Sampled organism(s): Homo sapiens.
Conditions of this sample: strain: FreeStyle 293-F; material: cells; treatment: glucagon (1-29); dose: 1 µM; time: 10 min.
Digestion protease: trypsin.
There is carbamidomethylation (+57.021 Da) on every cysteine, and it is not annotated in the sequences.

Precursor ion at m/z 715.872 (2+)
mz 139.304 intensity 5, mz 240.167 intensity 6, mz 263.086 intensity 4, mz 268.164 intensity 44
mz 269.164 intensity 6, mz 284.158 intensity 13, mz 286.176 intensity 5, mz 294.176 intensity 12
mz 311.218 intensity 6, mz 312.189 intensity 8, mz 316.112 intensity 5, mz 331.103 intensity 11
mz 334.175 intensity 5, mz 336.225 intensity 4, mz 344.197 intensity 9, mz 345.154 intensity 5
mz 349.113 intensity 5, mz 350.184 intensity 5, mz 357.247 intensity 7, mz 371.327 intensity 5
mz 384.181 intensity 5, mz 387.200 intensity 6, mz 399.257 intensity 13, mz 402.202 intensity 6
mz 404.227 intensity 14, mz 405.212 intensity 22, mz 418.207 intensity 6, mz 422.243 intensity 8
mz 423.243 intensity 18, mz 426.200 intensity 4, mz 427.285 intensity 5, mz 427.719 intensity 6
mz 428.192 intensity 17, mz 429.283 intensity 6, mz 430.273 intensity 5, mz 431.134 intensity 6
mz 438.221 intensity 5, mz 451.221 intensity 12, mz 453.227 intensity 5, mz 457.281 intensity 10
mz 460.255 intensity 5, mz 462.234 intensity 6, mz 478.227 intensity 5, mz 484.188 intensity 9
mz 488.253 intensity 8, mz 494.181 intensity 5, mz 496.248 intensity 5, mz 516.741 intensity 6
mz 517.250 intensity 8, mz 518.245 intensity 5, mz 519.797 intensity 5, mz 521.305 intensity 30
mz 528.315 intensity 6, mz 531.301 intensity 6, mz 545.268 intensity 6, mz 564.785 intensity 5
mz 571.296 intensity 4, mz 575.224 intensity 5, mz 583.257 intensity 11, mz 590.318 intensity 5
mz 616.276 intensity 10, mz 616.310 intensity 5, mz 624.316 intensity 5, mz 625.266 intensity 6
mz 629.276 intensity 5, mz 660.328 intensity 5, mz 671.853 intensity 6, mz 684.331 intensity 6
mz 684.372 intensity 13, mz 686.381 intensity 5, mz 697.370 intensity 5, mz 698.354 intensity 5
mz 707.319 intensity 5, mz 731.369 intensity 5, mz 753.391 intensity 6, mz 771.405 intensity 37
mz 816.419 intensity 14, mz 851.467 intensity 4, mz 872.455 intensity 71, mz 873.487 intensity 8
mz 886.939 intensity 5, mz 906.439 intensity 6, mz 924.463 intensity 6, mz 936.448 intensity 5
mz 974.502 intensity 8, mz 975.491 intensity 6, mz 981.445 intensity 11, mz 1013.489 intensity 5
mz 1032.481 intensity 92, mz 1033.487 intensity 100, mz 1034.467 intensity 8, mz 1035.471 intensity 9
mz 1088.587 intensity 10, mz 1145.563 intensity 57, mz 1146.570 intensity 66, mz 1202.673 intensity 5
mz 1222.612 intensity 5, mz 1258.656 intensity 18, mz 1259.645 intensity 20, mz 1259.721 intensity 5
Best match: ATILCTSYVQFK
How sure: 0.99
Modifications: only the fixed ones | Theoretical neutral mass: 1429.7275 Da | Backbone bonds with an ion: 9 of 11 | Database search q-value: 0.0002 | Species: Homo sapiens | Measured neutral mass: 1429.729 Da | Order not shown by the fragments: A1-T2, F11-K12
Peaks accounted for: {"1033.487": "y8 isotope", "1032.481": "y8", "872.455": "y7", "1146.570": "y9 isotope", "1145.563": "y9", "268.164": "b3-H2O", "771.405": "y6", "521.305": "y4", "405.212": "y3-NH3", "1258.656": "y10", "404.227": "y3-H2O", "399.257": "b4", "684.372": "y5", "451.221": "int TSYV", "294.176": "y2", "422.243": "y3", "488.253": "int TILC", "427.719": "y7-H2O^2", "753.391": "y6-H2O", "516.741": "y8^2", "564.785": "y9-NH3^2", "660.328": "b6", "286.176": "b3", "478.227": "int SYVQ"}